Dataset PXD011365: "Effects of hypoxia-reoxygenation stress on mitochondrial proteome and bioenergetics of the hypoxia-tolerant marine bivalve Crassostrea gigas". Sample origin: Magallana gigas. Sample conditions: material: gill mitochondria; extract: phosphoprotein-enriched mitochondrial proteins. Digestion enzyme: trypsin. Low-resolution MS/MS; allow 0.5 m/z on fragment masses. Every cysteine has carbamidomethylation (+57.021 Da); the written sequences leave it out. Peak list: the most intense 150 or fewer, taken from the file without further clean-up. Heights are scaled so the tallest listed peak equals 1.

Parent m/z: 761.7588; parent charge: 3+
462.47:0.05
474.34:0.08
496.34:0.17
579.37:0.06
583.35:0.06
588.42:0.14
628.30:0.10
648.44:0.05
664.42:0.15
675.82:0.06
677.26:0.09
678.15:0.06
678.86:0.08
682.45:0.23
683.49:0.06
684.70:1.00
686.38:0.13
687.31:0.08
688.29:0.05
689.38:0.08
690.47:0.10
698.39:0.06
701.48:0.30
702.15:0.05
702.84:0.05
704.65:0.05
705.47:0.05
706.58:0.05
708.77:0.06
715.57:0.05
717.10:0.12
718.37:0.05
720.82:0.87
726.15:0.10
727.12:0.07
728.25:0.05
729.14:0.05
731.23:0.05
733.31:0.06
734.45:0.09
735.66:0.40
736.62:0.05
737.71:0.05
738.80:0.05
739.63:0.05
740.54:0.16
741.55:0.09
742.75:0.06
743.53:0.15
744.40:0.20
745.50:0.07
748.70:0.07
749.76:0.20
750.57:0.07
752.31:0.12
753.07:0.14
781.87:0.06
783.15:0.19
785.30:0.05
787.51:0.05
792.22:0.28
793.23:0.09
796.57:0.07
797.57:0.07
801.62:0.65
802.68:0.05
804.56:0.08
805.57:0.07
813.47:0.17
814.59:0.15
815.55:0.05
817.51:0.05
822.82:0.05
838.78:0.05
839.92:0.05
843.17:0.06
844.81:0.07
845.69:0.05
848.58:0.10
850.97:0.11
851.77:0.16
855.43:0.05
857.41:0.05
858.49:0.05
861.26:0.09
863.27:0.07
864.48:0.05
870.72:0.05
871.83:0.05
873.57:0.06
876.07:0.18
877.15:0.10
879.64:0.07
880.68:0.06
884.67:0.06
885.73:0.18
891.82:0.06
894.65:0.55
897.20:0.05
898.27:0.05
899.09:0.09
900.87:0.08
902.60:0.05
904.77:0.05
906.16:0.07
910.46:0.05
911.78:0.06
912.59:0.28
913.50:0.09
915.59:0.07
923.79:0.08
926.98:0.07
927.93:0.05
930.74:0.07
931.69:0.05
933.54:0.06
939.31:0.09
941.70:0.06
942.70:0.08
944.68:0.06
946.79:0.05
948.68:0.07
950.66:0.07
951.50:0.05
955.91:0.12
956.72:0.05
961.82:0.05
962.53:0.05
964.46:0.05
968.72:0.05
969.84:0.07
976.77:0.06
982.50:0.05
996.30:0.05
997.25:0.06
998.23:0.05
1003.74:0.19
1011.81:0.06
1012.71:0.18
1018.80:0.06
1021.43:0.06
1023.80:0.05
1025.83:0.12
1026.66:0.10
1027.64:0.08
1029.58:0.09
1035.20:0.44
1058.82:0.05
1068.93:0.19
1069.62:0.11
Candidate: VDPAISVMVDVQNTLINTLIK, probability 99%
Elemental formula: C101H175N25O32S
Mass error: -0.4 ppm
Intensity explained: 37%
Protein match: Short/branched chain specific acyl-CoA dehydrogenase, mitochondrial (A0A8W8ING9)
Measured neutral mass: 2282.255 Da
Order taken from the database: V1-D2, P3-I5, D10-Q12, T18-K21
What each peak is: y4 474.34; b5 496.34; b6 583.35; y5 588.42; b7-H2O 664.42; b7 682.45; b13²⁺ 684.70; y12²⁺ 686.38; y6 701.48; b14²⁺ 735.66; b15²⁺ 792.22; y14²⁺ 801.62; b8 813.47; y7 814.59; y7 M+1 815.55; b16²⁺ 848.58; y15²⁺ 850.97; y16²⁺ 894.65; b9 912.59; b9 M+1 913.50; y8 915.59; b19²⁺ or y9-NH3 1012.71; y9 1029.58; y19²⁺ 1035.20